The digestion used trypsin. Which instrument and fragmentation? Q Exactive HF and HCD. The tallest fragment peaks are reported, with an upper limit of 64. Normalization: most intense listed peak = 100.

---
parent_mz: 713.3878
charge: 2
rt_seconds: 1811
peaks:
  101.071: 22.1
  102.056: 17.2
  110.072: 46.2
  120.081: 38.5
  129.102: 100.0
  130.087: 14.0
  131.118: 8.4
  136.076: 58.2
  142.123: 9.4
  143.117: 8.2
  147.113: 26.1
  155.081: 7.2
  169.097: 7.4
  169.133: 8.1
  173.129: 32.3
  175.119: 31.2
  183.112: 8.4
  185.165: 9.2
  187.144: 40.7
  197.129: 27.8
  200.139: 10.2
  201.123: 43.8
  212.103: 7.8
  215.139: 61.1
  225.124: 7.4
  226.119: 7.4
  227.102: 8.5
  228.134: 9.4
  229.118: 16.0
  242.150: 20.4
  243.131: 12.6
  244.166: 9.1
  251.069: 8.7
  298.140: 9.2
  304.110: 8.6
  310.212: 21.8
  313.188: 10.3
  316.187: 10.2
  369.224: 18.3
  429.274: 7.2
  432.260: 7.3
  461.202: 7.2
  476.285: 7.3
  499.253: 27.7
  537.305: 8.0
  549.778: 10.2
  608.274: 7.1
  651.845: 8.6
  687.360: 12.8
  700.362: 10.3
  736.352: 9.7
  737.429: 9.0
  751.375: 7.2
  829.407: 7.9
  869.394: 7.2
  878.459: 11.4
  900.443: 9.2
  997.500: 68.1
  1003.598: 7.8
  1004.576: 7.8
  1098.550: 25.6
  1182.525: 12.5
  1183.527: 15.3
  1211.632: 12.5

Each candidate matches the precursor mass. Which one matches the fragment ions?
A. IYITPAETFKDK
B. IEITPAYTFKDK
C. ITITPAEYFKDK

C (ITITPAEYFKDK). Matched b and y fragment ions: 2 for A, 3 for B and 12 for C.

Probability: 0.99
Ion assignments: 102.056 = immonium E | 120.081 = immonium F | 129.102 = y1-H2O | 130.087 = y1-NH3 | 136.076 = immonium Y | 147.113 = y1 | 169.097 = internal-PA | 187.144 = a2 | 197.129 = b2-H2O | 215.139 = b2 | 298.140 = internal-PAE | 310.212 = b3-H2O | 316.187 = internal-TIT | 429.274 = b4 | 461.202 = internal-PAEY | 499.253 = y8++ | 537.305 = y4 | 549.778 = y9++ | 608.274 = internal-PAEYF | 700.362 = y5 | 829.407 = y6 | 900.443 = y7 | 997.500 = y8 | 1098.550 = y9 | 1211.632 = y10